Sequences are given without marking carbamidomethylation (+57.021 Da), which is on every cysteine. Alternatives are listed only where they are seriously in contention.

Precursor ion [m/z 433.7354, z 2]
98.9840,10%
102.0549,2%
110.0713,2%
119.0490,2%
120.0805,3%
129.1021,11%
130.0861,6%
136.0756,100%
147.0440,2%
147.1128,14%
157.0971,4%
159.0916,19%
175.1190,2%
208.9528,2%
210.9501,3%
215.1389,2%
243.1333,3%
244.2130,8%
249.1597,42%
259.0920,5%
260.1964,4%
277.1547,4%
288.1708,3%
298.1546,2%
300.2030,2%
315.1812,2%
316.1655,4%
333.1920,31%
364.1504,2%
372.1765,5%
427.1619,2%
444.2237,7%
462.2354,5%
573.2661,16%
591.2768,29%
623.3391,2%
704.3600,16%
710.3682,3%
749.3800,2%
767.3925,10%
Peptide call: VGSTFDLK
ID confidence: 0.90
Alternatives: none found
Theoretical neutral mass: 865.4545 Da
Mass error: +2.0 ppm
Intensity explained: 15%
Cleavages seen: 5 of 7
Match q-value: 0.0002
Observed mass: 865.456 Da
Order not fixed by the main ion series: T4-D6
Labelled peaks: 120.0805 -> immonium F; 129.1021 -> a2; 130.0861 -> y1-NH3; 147.1128 -> y1; 157.0971 -> b2; 260.1964 -> y2; 623.3391 -> y5; 710.3682 -> y6; 749.3800 -> y7-H2O; 767.3925 -> y7

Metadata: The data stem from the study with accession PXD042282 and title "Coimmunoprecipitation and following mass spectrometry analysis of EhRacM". The sample is from Entamoeba histolytica HM-1:IMSS. Sample conditions: strain: HM-1:IMSS; material: trophozoites; genotype: HA-EhRacM overexpression; treatment: DSP crosslinking; medium: BIS medium; extract: anti-HA co-immunoprecipitation eluate. Proteins were subjected to digestion with trypsin. The instrument in this experiment was Orbitrap Fusion Lumos.